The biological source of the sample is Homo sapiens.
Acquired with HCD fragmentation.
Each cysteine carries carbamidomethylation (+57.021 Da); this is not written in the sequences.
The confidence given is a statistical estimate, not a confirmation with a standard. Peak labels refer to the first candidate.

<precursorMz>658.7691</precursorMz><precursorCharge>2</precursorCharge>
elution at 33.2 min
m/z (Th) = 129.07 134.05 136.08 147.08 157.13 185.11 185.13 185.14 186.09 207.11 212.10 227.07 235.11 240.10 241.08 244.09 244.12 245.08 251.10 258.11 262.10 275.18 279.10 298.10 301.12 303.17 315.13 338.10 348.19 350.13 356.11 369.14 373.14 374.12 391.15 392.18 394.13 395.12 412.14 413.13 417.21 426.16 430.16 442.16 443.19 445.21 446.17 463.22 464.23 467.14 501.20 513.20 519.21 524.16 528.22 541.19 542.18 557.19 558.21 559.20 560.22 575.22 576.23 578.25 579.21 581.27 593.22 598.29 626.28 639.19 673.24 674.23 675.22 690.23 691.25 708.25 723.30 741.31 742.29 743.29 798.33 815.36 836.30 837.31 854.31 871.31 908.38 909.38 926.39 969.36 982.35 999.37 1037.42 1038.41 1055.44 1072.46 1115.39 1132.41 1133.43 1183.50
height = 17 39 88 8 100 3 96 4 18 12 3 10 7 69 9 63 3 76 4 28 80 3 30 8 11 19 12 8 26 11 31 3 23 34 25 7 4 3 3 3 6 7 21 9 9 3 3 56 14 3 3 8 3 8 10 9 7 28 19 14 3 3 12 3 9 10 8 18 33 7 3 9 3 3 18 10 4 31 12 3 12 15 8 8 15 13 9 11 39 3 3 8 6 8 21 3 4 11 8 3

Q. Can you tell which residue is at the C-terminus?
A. Aspartate (D)

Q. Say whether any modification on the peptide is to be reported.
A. No modification to report.

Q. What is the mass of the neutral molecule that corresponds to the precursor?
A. Mass (neutral) 1315.524 Da, computed as (m/z − 1.00728) × 2.

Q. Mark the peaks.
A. 134.05 y1 +D, 262.10 y2 +Q, 391.15 y3 +E, 519.21 y4 +Q, 576.23 y5 +G, 691.25 y6 +D, 1132.41 y9 +YDY, 185.13 b2 +AL, 348.19 b3 +Y, 463.22 b4 +D, 626.28 b5 +Y, 741.31 b6 +D, 798.33 b7 +G, 926.39 b8 +Q, 1055.44 b9 +E, 1183.50 b10 +Q, 244.09 y2-H2O, 245.08 y2-NH3, 373.14 y3-H2O, 374.12 y3-NH3, 501.20 y4-H2O, 558.21 y5-H2O, 559.20 y5-NH3, 673.24 y6-H2O, 674.23 y6-NH3, 1115.39 y9-NH3, 445.21 b4-H2O, 723.30 b6-H2O, 908.38 b8-H2O, 1037.42 b9-H2O, 1038.41 b9-NH3, 157.13 a2, 598.29 a5, 186.09 internal GQ, 240.10 internal QE-H2O, 251.10 internal YD-CO, 258.11 internal QE, 279.10 internal YD, 301.12 internal DGQ, 315.13 internal GQE, 392.18 internal LYD, 394.13 internal DYD, 430.16 internal DGQE, 442.16 internal YDY, 443.19 internal GQEQ, 557.19 internal YDYD, 136.08 Imm-Y, 909.38 b8-H2O M+1

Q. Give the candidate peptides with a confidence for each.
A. ALYDYDGQEQD - high

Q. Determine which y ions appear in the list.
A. y1, y2, y3, y4, y5, y6 and y9.

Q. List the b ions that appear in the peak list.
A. b2, b3, b4, b5, b6, b7, b8, b9 and b10.